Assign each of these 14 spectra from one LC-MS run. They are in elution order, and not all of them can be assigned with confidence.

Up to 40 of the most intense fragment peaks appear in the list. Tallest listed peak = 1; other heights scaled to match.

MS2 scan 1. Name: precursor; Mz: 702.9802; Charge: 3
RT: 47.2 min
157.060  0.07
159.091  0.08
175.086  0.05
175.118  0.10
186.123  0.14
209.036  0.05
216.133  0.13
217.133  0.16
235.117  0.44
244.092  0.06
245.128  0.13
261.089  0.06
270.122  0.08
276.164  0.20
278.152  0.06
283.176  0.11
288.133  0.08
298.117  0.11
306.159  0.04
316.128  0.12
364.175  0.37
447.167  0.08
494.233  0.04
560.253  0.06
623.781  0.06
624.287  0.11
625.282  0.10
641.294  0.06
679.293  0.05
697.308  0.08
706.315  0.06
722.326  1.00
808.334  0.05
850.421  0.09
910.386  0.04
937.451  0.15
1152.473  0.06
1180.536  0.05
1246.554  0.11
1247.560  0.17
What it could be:
1) HPFWEETNESKPMW[Dioxidation]TR | 0.90
Modifications: dioxidation on W14
Monoisotopic mass: 2105.9265 Da
Order taken from the database: H1-P2, F3-E5, N8-E9, P12-M13
Fragment assignments:
157.060  0.07 (?)
159.091  0.08 (immonium W)
175.086  0.05 (?)
175.118  0.10 (y1)
186.123  0.14 (?)
209.036  0.05 (?)
216.133  0.13 (internal SK)
217.133  0.16 (internal PF-CO)
235.117  0.44 (b2)
244.092  0.06 (internal NE)
245.128  0.13 (internal PF)
261.089  0.06 (?)
270.122  0.08 (?)
276.164  0.20 (y2)
278.152  0.06 (?)
283.176  0.11 (?)
288.133  0.08 (internal WE-CO)
298.117  0.11 (internal WE-H2O)
306.159  0.04 (?)
316.128  0.12 (internal WE)
364.175  0.37 (b3-H2O)
447.167  0.08 (internal PMW[Dioxidation])
494.233  0.04 (y3)
560.253  0.06 (?)
623.781  0.06 (?)
624.287  0.11 (?)
625.282  0.10 (?)
641.294  0.06 (y10(2+))
679.293  0.05 (b5-H2O)
697.308  0.08 (b5)
706.315  0.06 (?)
722.326  1.00 (y5)
808.334  0.05 (b6-H2O)
850.421  0.09 (y6)
910.386  0.04 (?)
937.451  0.15 (y7)
1152.473  0.06 (b9-H2O)
1180.536  0.05 (y9)
1246.554  0.11 (?)
1247.560  0.17 (?)

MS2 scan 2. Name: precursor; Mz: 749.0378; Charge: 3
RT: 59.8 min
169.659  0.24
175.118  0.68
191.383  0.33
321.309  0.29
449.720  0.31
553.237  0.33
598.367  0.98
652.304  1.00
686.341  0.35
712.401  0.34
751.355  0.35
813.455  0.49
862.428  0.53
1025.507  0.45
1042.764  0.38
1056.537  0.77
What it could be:
1) ETQHGVPLYYGDATNPNVLR selected as M+1 | 0.90
Modifications: none
Monoisotopic mass: 2243.0971 Da
Protein match: Putative Glutathione-regulated potassium-efflux system (NITMOv2_4520, A0A0K2GJ47)
Position in protein: 453-472
Protein's organism: Nitrospira moscoviensis
Order taken from the database: E1-G5, P7-L8, G11-A13, P16-L19
Fragment assignments:
169.659  0.24 (?)
175.118  0.68 (y1)
191.383  0.33 (?)
321.309  0.29 (?)
449.720  0.31 (?)
553.237  0.33 (b5)
598.367  0.98 (y5)
652.304  1.00 (b6)
686.341  0.35 (?)
712.401  0.34 (y6)
751.355  0.35 (?)
813.455  0.49 (y7)
862.428  0.53 (b8)
1025.507  0.45 (b9)
1042.764  0.38 (?)
1056.537  0.77 (y10)

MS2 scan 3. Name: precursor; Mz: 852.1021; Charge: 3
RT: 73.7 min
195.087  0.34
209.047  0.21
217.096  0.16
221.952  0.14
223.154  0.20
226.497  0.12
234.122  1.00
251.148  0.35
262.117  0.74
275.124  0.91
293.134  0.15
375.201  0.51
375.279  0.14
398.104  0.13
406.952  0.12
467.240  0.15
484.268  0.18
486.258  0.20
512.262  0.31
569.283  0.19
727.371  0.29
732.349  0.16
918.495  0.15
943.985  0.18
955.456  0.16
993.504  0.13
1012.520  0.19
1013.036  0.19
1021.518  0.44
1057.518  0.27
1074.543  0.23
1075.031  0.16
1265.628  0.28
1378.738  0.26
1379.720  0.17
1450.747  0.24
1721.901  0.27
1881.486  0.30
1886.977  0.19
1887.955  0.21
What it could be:
1) NFLHGYTASLAIFAERPTGTIHH selected as M+1 | 0.90
Modifications: none
Monoisotopic mass: 2552.2924 Da
Protein match: FIST C-domain domain-containing protein (NITMOv2_0239, A0A0K2G6V2)
Position in protein: 386-408
Protein's organism: Nitrospira moscoviensis
Order taken from the database: N1-F2, T7-A11, F13-E15, R16-T20
Fragment assignments:
195.087  0.34 (internal HG)
209.047  0.21 (?)
217.096  0.16 (?)
221.952  0.14 (?)
223.154  0.20 (internal LH-CO)
226.497  0.12 (?)
234.122  1.00 (a2)
251.148  0.35 (internal LH)
262.117  0.74 (b2)
275.124  0.91 (y2-H2O)
293.134  0.15 (y2)
375.201  0.51 (b3)
375.279  0.14 (?)
398.104  0.13 (?)
406.952  0.12 (?)
467.240  0.15 (?)
484.268  0.18 (a4)
486.258  0.20 (?)
512.262  0.31 (b4)
569.283  0.19 (b5)
727.371  0.29 (?)
732.349  0.16 (b6)
918.495  0.15 (y8)
943.985  0.18 (?)
955.456  0.16 (?)
993.504  0.13 (?)
1012.520  0.19 (y19-H2O(2+))
1013.036  0.19 (?)
1021.518  0.44 (y19(2+))
1057.518  0.27 (?)
1074.543  0.23 (b20(2+))
1075.031  0.16 (?)
1265.628  0.28 (y11)
1378.738  0.26 (y12)
1379.720  0.17 (?)
1450.747  0.24 (?)
1721.901  0.27 (?)
1881.486  0.30 (?)
1886.977  0.19 (?)
1887.955  0.21 (?)

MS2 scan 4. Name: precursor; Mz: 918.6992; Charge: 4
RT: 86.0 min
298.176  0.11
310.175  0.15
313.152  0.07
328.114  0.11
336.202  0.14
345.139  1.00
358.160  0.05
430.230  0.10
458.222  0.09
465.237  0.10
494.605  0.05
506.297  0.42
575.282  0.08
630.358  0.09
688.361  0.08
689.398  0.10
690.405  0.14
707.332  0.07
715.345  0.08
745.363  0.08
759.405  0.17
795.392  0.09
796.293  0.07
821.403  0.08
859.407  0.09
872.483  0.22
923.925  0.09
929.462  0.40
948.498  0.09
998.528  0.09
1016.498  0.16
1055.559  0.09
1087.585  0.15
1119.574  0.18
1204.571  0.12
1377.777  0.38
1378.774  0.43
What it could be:
1) VHVLDFDKEEEFVEEVPVTPQSTSPSDEAIAAR selected as M+1 | 0.60
Fragment assignments:
298.176  0.11 (?)
310.175  0.15 (?)
313.152  0.07 (?)
328.114  0.11 (?)
336.202  0.14 (b3)
345.139  1.00 (?)
358.160  0.05 (?)
430.230  0.10 (?)
458.222  0.09 (?)
465.237  0.10 (y9(2+))
494.605  0.05 (?)
506.297  0.42 (?)
575.282  0.08 (?)
630.358  0.09 (y6)
688.361  0.08 (?)
689.398  0.10 (?)
690.405  0.14 (?)
707.332  0.07 (?)
715.345  0.08 (y14(2+))
745.363  0.08 (?)
759.405  0.17 (?)
795.392  0.09 (?)
796.293  0.07 (?)
821.403  0.08 (?)
859.407  0.09 (?)
872.483  0.22 (?)
923.925  0.09 (?)
929.462  0.40 (y9)
948.498  0.09 (?)
998.528  0.09 (?)
1016.498  0.16 (y10)
1055.559  0.09 (?)
1087.585  0.15 (?)
1119.574  0.18 (?)
1204.571  0.12 (y12)
1377.777  0.38 (?)
1378.774  0.43 (?)

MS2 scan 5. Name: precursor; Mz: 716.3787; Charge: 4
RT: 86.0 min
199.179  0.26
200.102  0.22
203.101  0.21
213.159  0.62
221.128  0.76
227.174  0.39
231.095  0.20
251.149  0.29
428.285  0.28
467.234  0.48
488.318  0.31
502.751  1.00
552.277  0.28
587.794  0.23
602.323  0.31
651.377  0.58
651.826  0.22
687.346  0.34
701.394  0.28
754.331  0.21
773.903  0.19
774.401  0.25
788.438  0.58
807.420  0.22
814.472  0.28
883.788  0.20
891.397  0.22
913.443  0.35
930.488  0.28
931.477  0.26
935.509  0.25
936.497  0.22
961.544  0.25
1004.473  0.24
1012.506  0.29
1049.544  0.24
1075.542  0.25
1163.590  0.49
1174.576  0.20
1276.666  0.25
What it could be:
1) VITEADSHLHLVAQALNNFHYTVLR selected as M+1 | 0.90
Modifications: none
Monoisotopic mass: 2860.4984 Da
Protein match: Rhodanese domain-containing protein (NITMOv2_1005, A0A0K2GA36)
Position in protein: 836-860
Protein's organism: Nitrospira moscoviensis
Order taken from the database: V1-I2, T3-H10, L11-V12, A13-A15, T22-R25
Fragment assignments:
199.179  0.26 (?)
200.102  0.22 (?)
203.101  0.21 (?)
213.159  0.62 (b2)
221.128  0.76 (?)
227.174  0.39 (?)
231.095  0.20 (?)
251.149  0.29 (?)
428.285  0.28 (?)
467.234  0.48 (?)
488.318  0.31 (y4)
502.751  1.00 (?)
552.277  0.28 (b10(2+))
587.794  0.23 (?)
602.323  0.31 (?)
651.377  0.58 (y5)
651.826  0.22 (?)
687.346  0.34 (?)
701.394  0.28 (?)
754.331  0.21 (?)
773.903  0.19 (y13(2+))
774.401  0.25 (y13(2+) isotope)
788.438  0.58 (y6)
807.420  0.22 (?)
814.472  0.28 (?)
883.788  0.20 (y23(3+))
891.397  0.22 (?)
913.443  0.35 (?)
930.488  0.28 (?)
931.477  0.26 (?)
935.509  0.25 (y7)
936.497  0.22 (?)
961.544  0.25 (?)
1004.473  0.24 (?)
1012.506  0.29 (?)
1049.544  0.24 (y8)
1075.542  0.25 (?)
1163.590  0.49 (y9)
1174.576  0.20 (?)
1276.666  0.25 (y10)

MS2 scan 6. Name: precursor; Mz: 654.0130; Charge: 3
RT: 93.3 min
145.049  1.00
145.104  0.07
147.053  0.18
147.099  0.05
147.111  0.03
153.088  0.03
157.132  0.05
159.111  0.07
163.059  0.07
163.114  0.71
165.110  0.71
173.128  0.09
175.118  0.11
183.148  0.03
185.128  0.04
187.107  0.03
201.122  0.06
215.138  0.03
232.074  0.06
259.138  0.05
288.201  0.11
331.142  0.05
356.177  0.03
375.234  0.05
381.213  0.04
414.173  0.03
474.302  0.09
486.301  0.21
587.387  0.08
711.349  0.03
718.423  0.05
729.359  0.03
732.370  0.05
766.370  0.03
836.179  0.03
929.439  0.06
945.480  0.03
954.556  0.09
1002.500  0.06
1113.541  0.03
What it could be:
1) IASELHDYLAQMLVVTR selected as M+1 | 0.90
Modifications: none
Monoisotopic mass: 1958.0295 Da
Protein match: Histidine kinase (NITMOv2_2557, A0A0K2GDE2)
Position in protein: 613-629
Protein's organism: Nitrospira moscoviensis
Order taken from the database: I1-A2, S3-D7, L9-A10, V15-T16
Fragment assignments:
145.049  1.00 (?)
145.104  0.07 (?)
147.053  0.18 (?)
147.099  0.05 (?)
147.111  0.03 (?)
153.088  0.03 (?)
157.132  0.05 (a2)
159.111  0.07 (?)
163.059  0.07 (?)
163.114  0.71 (?)
165.110  0.71 (?)
173.128  0.09 (?)
175.118  0.11 (y1)
183.148  0.03 (?)
185.128  0.04 (b2)
187.107  0.03 (?)
201.122  0.06 (?)
215.138  0.03 (?)
232.074  0.06 (?)
259.138  0.05 (y2-NH3)
288.201  0.11 (?)
331.142  0.05 (?)
356.177  0.03 (?)
375.234  0.05 (y3)
381.213  0.04 (?)
414.173  0.03 (?)
474.302  0.09 (y4)
486.301  0.21 (?)
587.387  0.08 (y5)
711.349  0.03 (?)
718.423  0.05 (y6)
729.359  0.03 (?)
732.370  0.05 (?)
766.370  0.03 (b7)
836.179  0.03 (?)
929.439  0.06 (b8)
945.480  0.03 (?)
954.556  0.09 (?)
1002.500  0.06 (?)
1113.541  0.03 (b10)

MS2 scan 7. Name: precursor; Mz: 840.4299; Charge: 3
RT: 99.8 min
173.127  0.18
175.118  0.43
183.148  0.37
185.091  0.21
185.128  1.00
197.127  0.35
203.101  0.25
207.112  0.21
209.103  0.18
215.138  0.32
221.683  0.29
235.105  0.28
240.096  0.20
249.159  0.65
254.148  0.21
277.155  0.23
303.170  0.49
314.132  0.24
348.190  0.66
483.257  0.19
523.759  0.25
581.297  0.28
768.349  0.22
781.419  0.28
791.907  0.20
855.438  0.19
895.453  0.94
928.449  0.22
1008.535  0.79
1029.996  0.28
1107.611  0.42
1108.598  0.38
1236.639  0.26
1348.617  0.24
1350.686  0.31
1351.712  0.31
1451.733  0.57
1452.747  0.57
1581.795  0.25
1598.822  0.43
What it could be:
1) IAYLTTEQFTNEVINSIRYDK selected as M+1 | 0.99
Modifications: none
Monoisotopic mass: 2517.2751 Da
Protein match: Chromosomal replication initiator protein DnaA (dnaA, A0A0K2G696)
Position in protein: 177-197
Protein's organism: Nitrospira moscoviensis
Order taken from the database: I1-A2, L4-T6, E7-Q8, S16-I17, R18-K21
Fragment assignments:
173.127  0.18 (?)
175.118  0.43 (?)
183.148  0.37 (?)
185.091  0.21 (internal TT-H2O)
185.128  1.00 (b2)
197.127  0.35 (internal LT-H2O)
203.101  0.25 (internal TT)
207.112  0.21 (internal AY-CO)
209.103  0.18 (?)
215.138  0.32 (internal LT)
221.683  0.29 (?)
235.105  0.28 (internal AY)
240.096  0.20 (?)
249.159  0.65 (?)
254.148  0.21 (?)
277.155  0.23 (?)
303.170  0.49 (?)
314.132  0.24 (?)
348.190  0.66 (b3)
483.257  0.19 (?)
523.759  0.25 (?)
581.297  0.28 (y4)
768.349  0.22 (?)
781.419  0.28 (y6)
791.907  0.20 (?)
855.438  0.19 (y14-NH3(2+))
895.453  0.94 (y7)
928.449  0.22 (y15(2+))
1008.535  0.79 (y8)
1029.996  0.28 (?)
1107.611  0.42 (y9)
1108.598  0.38 (?)
1236.639  0.26 (y10)
1348.617  0.24 (?)
1350.686  0.31 (y11)
1351.712  0.31 (?)
1451.733  0.57 (y12)
1452.747  0.57 (y12 isotope)
1581.795  0.25 (y13-NH3)
1598.822  0.43 (y13)

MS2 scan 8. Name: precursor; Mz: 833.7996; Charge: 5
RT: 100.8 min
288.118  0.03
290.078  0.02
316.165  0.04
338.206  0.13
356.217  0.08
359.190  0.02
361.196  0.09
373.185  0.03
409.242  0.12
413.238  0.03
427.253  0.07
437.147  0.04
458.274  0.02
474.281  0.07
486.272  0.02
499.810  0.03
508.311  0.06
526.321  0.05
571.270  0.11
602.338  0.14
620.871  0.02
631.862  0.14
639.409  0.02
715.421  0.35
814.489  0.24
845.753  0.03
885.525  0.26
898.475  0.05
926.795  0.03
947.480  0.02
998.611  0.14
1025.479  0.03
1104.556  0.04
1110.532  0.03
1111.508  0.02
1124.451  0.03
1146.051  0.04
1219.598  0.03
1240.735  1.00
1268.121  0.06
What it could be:
1) GTEVTAEFC[Carbamidomethyl]EFLPFAGIVVN[Deamidated]TRPFKVENHDADPDDPK selected as M+2 | 0.25
2) GTEVTAEFC[Carbamidomethyl]EFLPFAGIVVNTRPFKVEN[Deamidated]HDADPDDPK selected as M+2 | 0.20
3) GTEVTAEFC[Carbamidomethyl]EFLPFAGIVVNTRPFKVENHDADPDDPK selected as M+3 | 0.10
Fragment assignments (top candidate):
288.118  0.03 (b3)
290.078  0.02 (?)
316.165  0.04 (?)
338.206  0.13 (?)
356.217  0.08 (?)
359.190  0.02 (y3)
361.196  0.09 (?)
373.185  0.03 (?)
409.242  0.12 (?)
413.238  0.03 (?)
427.253  0.07 (?)
437.147  0.04 (?)
458.274  0.02 (?)
474.281  0.07 (?)
486.272  0.02 (?)
499.810  0.03 (?)
508.311  0.06 (?)
526.321  0.05 (?)
571.270  0.11 (y5)
602.338  0.14 (?)
620.871  0.02 (?)
631.862  0.14 (?)
639.409  0.02 (?)
715.421  0.35 (?)
814.489  0.24 (?)
845.753  0.03 (y23(3+))
885.525  0.26 (?)
898.475  0.05 (?)
926.795  0.03 (?)
947.480  0.02 (?)
998.611  0.14 (?)
1025.479  0.03 (?)
1104.556  0.04 (?)
1110.532  0.03 (?)
1111.508  0.02 (?)
1124.451  0.03 (b10)
1146.051  0.04 (?)
1219.598  0.03 (?)
1240.735  1.00 (?)
1268.121  0.06 (y23(2+))

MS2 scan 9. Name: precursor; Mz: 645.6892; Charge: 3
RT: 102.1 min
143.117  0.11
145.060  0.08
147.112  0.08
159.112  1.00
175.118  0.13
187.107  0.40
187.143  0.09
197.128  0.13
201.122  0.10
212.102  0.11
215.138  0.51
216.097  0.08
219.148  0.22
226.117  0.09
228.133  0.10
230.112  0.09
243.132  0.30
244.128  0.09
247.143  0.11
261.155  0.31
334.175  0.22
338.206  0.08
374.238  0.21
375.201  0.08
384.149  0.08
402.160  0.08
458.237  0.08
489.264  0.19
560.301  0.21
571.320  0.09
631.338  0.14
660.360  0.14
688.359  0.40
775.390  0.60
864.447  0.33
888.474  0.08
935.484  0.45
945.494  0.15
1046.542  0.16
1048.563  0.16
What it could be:
1) SVFVQTLLTGLSGAADLNK selected as M+1 | 0.99
Modifications: none
Monoisotopic mass: 1933.0520 Da
Protein match: Peptidase C14 caspase domain-containing protein (NITMOv2_3180, A0A0K2GFF4)
Position in protein: 219-237
Protein's organism: Nitrospira moscoviensis
Order taken from the database: S1-V2, V4-L8
Fragment assignments:
143.117  0.11 (?)
145.060  0.08 (internal SG)
147.112  0.08 (y1)
159.112  1.00 (a2)
175.118  0.13 (?)
187.107  0.40 (b2)
187.143  0.09 (internal TL-CO)
197.128  0.13 (internal TL-H2O)
201.122  0.10 (internal LS)
212.102  0.11 (internal QT-H2O)
215.138  0.51 (internal TL)
216.097  0.08 (internal SGA)
219.148  0.22 (internal VF-CO)
226.117  0.09 (?)
228.133  0.10 (internal VQ)
230.112  0.09 (internal QT)
243.132  0.30 (?)
244.128  0.09 (y2-NH3)
247.143  0.11 (internal VF)
261.155  0.31 (y2)
334.175  0.22 (b3)
338.206  0.08 (?)
374.238  0.21 (y3)
375.201  0.08 (internal FVQ)
384.149  0.08 (?)
402.160  0.08 (?)
458.237  0.08 (?)
489.264  0.19 (y4)
560.301  0.21 (y5)
571.320  0.09 (?)
631.338  0.14 (y6)
660.360  0.14 (?)
688.359  0.40 (y7)
775.390  0.60 (y8)
864.447  0.33 (?)
888.474  0.08 (y9)
935.484  0.45 (?)
945.494  0.15 (y10)
1046.542  0.16 (y11)
1048.563  0.16 (?)

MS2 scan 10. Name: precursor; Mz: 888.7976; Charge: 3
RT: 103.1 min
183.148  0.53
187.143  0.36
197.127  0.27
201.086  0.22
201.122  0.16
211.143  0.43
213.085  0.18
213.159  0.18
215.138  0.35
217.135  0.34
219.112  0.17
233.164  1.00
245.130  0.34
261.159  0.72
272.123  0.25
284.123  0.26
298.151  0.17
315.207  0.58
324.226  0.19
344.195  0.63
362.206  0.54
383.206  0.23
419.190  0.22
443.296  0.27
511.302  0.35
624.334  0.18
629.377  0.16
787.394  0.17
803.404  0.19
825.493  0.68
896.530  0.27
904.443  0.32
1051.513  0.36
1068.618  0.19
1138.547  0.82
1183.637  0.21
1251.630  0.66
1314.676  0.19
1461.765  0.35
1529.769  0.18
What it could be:
1) FLTLFAEAIQNTMDTAAPVWKPAK selected as M+1 | 0.90
Modifications: none
Monoisotopic mass: 2662.3829 Da
Protein match: Putative RsbT co-antagonist protein rsbRA (NITMOv2_2687, A0A0K2GE18)
Position in protein: 49-72
Protein's organism: Nitrospira moscoviensis
Order taken from the database: F1-L2, L4-Q10, N11-T12, T15-A16, P18-V19, K21-K24
Fragment assignments:
183.148  0.53 (?)
187.143  0.36 (internal LT-CO)
197.127  0.27 (internal PV)
201.086  0.22 (internal AE)
201.122  0.16 (y2-NH3)
211.143  0.43 (?)
213.085  0.18 (?)
213.159  0.18 (?)
215.138  0.35 (internal LT)
217.135  0.34 (?)
219.112  0.17 (internal FA)
233.164  1.00 (a2)
245.130  0.34 (?)
261.159  0.72 (b2)
272.123  0.25 (internal AEA)
284.123  0.26 (?)
298.151  0.17 (?)
315.207  0.58 (?)
324.226  0.19 (?)
344.195  0.63 (b3-H2O)
362.206  0.54 (b3)
383.206  0.23 (internal PVW)
419.190  0.22 (internal FAEA)
443.296  0.27 (y4)
511.302  0.35 (internal PVWK)
624.334  0.18 (?)
629.377  0.16 (y5)
787.394  0.17 (?)
803.404  0.19 (?)
825.493  0.68 (y7)
896.530  0.27 (y8)
904.443  0.32 (?)
1051.513  0.36 (?)
1068.618  0.19 (y10)
1138.547  0.82 (?)
1183.637  0.21 (y11)
1251.630  0.66 (?)
1314.676  0.19 (y12)
1461.765  0.35 (?)
1529.769  0.18 (y14)

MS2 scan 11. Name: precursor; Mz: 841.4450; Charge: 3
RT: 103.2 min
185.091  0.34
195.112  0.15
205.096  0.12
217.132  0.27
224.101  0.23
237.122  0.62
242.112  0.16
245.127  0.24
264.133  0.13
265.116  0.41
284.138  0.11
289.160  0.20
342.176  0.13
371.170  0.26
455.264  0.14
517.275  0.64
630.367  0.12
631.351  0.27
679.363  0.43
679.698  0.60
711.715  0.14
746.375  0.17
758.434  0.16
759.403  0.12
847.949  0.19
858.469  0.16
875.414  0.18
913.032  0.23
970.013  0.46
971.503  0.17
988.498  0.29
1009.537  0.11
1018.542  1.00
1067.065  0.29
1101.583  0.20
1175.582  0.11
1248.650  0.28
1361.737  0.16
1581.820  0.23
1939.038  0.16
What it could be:
1) FGPSPPPFLGYLFLLEDRDNVK selected as M+1 | 0.90
Modifications: none
Monoisotopic mass: 2520.3053 Da
Protein match: Type-2 restriction enzyme PaeR7I (paeR7IR, A0A0K2GCR1)
Position in protein: 135-156
Protein's organism: Nitrospira moscoviensis
Order taken from the database: F1-G2, P3-S4, P7-F8, G10-Y11, R18-K22
Fragment assignments:
185.091  0.34 (internal PS)
195.112  0.15 (internal PP)
205.096  0.12 (b2)
217.132  0.27 (internal PF-CO)
224.101  0.23 (internal GPS-H2O)
237.122  0.62 (?)
242.112  0.16 (internal GPS)
245.127  0.24 (internal PF)
264.133  0.13 (?)
265.116  0.41 (?)
284.138  0.11 (b3-H2O)
289.160  0.20 (?)
342.176  0.13 (?)
371.170  0.26 (b4-H2O)
455.264  0.14 (internal PPFL)
517.275  0.64 (?)
630.367  0.12 (?)
631.351  0.27 (y5)
679.363  0.43 (?)
679.698  0.60 (?)
711.715  0.14 (?)
746.375  0.17 (y6)
758.434  0.16 (?)
759.403  0.12 (?)
847.949  0.19 (y14(2+))
858.469  0.16 (?)
875.414  0.18 (y7)
913.032  0.23 (?)
970.013  0.46 (y16(2+))
971.503  0.17 (?)
988.498  0.29 (y8)
1009.537  0.11 (y17-H2O(2+))
1018.542  1.00 (y17(2+))
1067.065  0.29 (y18(2+))
1101.583  0.20 (y9)
1175.582  0.11 (?)
1248.650  0.28 (y10)
1361.737  0.16 (y11)
1581.820  0.23 (y13)
1939.038  0.16 (y16)

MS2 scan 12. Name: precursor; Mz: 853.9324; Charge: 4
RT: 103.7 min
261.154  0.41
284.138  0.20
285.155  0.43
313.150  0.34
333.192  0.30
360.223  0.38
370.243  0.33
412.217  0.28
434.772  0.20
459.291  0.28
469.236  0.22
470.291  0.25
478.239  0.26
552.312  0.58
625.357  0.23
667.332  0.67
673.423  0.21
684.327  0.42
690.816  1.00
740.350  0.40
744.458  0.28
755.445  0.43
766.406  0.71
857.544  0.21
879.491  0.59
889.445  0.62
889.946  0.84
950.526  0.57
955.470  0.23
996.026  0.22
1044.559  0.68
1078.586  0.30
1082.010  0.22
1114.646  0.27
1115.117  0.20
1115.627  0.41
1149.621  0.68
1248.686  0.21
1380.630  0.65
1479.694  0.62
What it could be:
1) RAHFLGGESYFDVPSGAVSNAVAQALVDYLTR selected as M+2 | 0.90
Modifications: none
Monoisotopic mass: 3409.7055 Da
Protein match: Lipoprotein (NITMOv2_4015, A0A0K2GHT1)
Position in protein: 64-95
Protein's organism: Nitrospira moscoviensis
Order taken from the database: R1-L5, G6-S9, Y10-D12, P14-A21, Y29-R32
Fragment assignments:
261.154  0.41 (?)
284.138  0.20 (?)
285.155  0.43 (internal NAV)
313.150  0.34 (internal PSGA)
333.192  0.30 (?)
360.223  0.38 (?)
370.243  0.33 (?)
412.217  0.28 (internal PSGAV)
434.772  0.20 (?)
459.291  0.28 (?)
469.236  0.22 (b9-H2O(2+))
470.291  0.25 (?)
478.239  0.26 (b9(2+))
552.312  0.58 (y4)
625.357  0.23 (b5)
667.332  0.67 (y5)
673.423  0.21 (?)
684.327  0.42 (?)
690.816  1.00 (b12(2+))
740.350  0.40 (b13(2+))
744.458  0.28 (?)
755.445  0.43 (?)
766.406  0.71 (y6)
857.544  0.21 (?)
879.491  0.59 (y7)
889.445  0.62 (?)
889.946  0.84 (?)
950.526  0.57 (y8)
955.470  0.23 (b9)
996.026  0.22 (?)
1044.559  0.68 (?)
1078.586  0.30 (y9)
1082.010  0.22 (b21(2+))
1114.646  0.27 (?)
1115.117  0.20 (?)
1115.627  0.41 (?)
1149.621  0.68 (y10)
1248.686  0.21 (y11)
1380.630  0.65 (b12)
1479.694  0.62 (b13)

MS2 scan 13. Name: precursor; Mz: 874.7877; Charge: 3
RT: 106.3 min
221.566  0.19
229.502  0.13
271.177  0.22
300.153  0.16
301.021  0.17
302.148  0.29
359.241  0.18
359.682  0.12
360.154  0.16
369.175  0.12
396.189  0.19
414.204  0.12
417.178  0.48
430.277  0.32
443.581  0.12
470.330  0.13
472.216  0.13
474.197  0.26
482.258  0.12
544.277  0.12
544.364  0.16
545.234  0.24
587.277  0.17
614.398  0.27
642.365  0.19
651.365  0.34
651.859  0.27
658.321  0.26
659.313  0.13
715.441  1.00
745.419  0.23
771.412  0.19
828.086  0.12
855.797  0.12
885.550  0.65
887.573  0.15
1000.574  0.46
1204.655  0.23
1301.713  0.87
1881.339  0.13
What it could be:
1) AGGIDMILADYSLPGFDGITALALAR selected as M+1 | 0.90
Modifications: none
Monoisotopic mass: 2620.3571 Da
Protein match: histidine kinase (NITMOv2_0153, A0A0K2G6M1)
Position in protein: 48-73
Protein's organism: Nitrospira moscoviensis
Order taken from the database: A1-D5, A9-L13, G15-F16, G18-I19, A21-L22, L24-R26
Fragment assignments:
221.566  0.19 (?)
229.502  0.13 (?)
271.177  0.22 (?)
300.153  0.16 (internal LAD)
301.021  0.17 (?)
302.148  0.29 (internal PGF)
359.241  0.18 (y3)
359.682  0.12 (?)
360.154  0.16 (?)
369.175  0.12 (?)
396.189  0.19 (b5-H2O)
414.204  0.12 (b5)
417.178  0.48 (internal GIDM)
430.277  0.32 (y4)
443.581  0.12 (?)
470.330  0.13 (?)
472.216  0.13 (?)
474.197  0.26 (internal PGFDG)
482.258  0.12 (?)
544.277  0.12 (?)
544.364  0.16 (?)
545.234  0.24 (b6)
587.277  0.17 (internal PGFDGI)
614.398  0.27 (y6)
642.365  0.19 (y13-H2O(2+))
651.365  0.34 (y13(2+))
651.859  0.27 (?)
658.321  0.26 (b7)
659.313  0.13 (?)
715.441  1.00 (y7)
745.419  0.23 (?)
771.412  0.19 (b8)
828.086  0.12 (?)
855.797  0.12 (?)
885.550  0.65 (y9)
887.573  0.15 (?)
1000.574  0.46 (y10)
1204.655  0.23 (y12)
1301.713  0.87 (y13)
1881.339  0.13 (?)

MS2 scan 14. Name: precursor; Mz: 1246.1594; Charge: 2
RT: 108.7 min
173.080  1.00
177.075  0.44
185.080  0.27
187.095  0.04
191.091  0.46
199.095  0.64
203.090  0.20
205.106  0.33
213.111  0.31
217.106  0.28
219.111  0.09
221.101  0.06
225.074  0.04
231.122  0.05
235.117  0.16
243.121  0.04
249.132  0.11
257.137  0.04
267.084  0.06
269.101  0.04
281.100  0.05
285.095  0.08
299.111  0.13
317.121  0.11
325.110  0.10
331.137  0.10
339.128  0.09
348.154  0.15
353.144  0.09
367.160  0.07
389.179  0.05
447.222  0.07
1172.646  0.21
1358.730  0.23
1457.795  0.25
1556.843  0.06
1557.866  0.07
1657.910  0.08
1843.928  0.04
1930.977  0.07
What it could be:
1) FAEVLSDATVVWPLLMMGLLER selected as M+1 | 0.90
Modifications: none
Monoisotopic mass: 2489.3062 Da
Protein match: Putative Deoxyhypusine synthase (NITMOv2_4302, A0A0K2GII3)
Position in protein: 338-359
Protein's organism: Nitrospira moscoviensis
Order taken from the database: F1-A2, L5-A8, P13-R22
Fragment assignments:
173.080  1.00 (?)
177.075  0.44 (?)
185.080  0.27 (?)
187.095  0.04 (?)
191.091  0.46 (?)
199.095  0.64 (?)
203.090  0.20 (?)
205.106  0.33 (?)
213.111  0.31 (?)
217.106  0.28 (?)
219.111  0.09 (b2)
221.101  0.06 (?)
225.074  0.04 (?)
231.122  0.05 (?)
235.117  0.16 (?)
243.121  0.04 (?)
249.132  0.11 (?)
257.137  0.04 (?)
267.084  0.06 (?)
269.101  0.04 (?)
281.100  0.05 (?)
285.095  0.08 (?)
299.111  0.13 (?)
317.121  0.11 (?)
325.110  0.10 (?)
331.137  0.10 (?)
339.128  0.09 (?)
348.154  0.15 (b3)
353.144  0.09 (?)
367.160  0.07 (?)
389.179  0.05 (?)
447.222  0.07 (b4)
1172.646  0.21 (y10)
1358.730  0.23 (y11)
1457.795  0.25 (y12)
1556.843  0.06 (y13)
1557.866  0.07 (?)
1657.910  0.08 (y14)
1843.928  0.04 (?)
1930.977  0.07 (?)

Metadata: Source species: Nitrospira moscoviensis. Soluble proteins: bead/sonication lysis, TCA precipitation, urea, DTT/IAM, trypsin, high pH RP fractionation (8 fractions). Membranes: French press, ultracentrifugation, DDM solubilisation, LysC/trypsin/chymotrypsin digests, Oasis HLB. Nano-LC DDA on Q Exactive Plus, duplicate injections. Protein cleavage by trypsin.